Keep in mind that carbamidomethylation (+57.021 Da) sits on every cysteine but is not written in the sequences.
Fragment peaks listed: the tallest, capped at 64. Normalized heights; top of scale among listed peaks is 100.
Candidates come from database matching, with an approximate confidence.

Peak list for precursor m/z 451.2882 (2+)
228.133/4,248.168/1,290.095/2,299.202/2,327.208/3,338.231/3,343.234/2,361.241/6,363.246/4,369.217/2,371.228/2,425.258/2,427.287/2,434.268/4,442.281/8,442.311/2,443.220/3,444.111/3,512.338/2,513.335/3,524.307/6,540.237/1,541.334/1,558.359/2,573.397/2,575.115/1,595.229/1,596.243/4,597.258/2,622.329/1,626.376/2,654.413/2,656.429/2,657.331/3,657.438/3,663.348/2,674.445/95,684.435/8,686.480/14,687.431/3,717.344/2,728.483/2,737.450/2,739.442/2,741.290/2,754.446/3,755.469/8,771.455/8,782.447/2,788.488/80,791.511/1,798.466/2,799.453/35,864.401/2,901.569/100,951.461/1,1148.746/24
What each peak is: y3 (361.24), y5 (674.45), y6 (788.49), b2 (228.13), b3 (327.21), b4 (541.33), b5 (654.41), b6 (755.47), y3-H2O (343.23), y4-NH3 (558.36), y5-H2O (656.43), y6-NH3 (771.46), b4-NH3 (524.31), b6-H2O (737.45), a3 (299.20), parent-H2O^2 (442.28), parent (901.57)
Top candidate: LNVK[+86.0368]LTK (highly likely)
Elemental formula: C41H76N10O12
Monoisotopic mass: 900.5644 Da
Bonds covered: 6 of 6

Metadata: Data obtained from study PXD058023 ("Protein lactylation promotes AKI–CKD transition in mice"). The biological source of the sample is Mus musculus. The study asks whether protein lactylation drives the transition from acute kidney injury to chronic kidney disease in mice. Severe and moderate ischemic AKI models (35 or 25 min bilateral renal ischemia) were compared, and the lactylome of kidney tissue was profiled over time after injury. Sample conditions: material: kidney. The proteins underwent trypsin digestion. Tandem mass spectra were obtained on timsTOF Pro. Processing: isotope clusters collapsed and converted to charge 1; other peaks left as measured.